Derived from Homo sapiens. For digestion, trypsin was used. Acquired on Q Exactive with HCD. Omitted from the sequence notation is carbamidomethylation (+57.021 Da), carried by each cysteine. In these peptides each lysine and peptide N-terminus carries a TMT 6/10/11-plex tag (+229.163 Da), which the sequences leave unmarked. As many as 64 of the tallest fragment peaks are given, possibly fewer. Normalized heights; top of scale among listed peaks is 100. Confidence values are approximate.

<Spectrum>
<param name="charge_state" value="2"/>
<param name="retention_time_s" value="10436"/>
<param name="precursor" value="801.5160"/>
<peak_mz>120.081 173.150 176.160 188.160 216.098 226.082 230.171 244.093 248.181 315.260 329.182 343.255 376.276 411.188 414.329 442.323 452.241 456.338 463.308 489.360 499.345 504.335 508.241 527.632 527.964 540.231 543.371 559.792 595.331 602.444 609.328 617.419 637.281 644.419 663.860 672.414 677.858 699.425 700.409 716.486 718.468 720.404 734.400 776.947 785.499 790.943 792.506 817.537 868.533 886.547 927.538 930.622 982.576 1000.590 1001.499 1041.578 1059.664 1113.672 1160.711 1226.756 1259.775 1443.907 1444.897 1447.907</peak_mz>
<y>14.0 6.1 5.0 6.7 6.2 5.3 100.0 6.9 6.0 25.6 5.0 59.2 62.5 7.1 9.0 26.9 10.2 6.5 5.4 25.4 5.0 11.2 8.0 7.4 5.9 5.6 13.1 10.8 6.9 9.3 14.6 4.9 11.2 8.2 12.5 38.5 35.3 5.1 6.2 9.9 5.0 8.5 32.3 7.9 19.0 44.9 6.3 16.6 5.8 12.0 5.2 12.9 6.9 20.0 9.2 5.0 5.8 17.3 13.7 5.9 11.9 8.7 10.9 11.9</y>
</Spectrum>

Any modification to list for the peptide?
Negative.

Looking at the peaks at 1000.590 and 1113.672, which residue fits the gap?
The gap comes to 113.082. The residue that fits is leucine or isoleucine (L/I), residue mass 113.084.

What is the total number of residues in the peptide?
The peptide has 10 residues.

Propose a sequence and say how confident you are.
LVTELTNLIK
Probability: 0.99

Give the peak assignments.
y_1 at 376.276 | y_2 at 489.360 | y_3 at 602.444 | y_4 at 716.486 | y_5 at 817.537 | y_6 at 930.622 | y_7 at 1059.664 | y_8 at 1160.711 | y_9 at 1259.775 | b_1 at 343.255 | b_2 at 442.323 | b_3 at 543.371 | b_4 at 672.414 | b_5 at 785.499 | b_6 at 886.547 | b_7 at 1000.590 | b_8 at 1113.672 | b_9 at 1226.756 | b_6-H2O at 868.533 | b_7-H2O at 982.576 | a_1 at 315.260 | a_2 at 414.329 | a_4 at 644.419 | precursor-H2O^2 at 792.506 | TN internal at 216.098 | LTN internal at 329.182 | cleaved tag at 230.171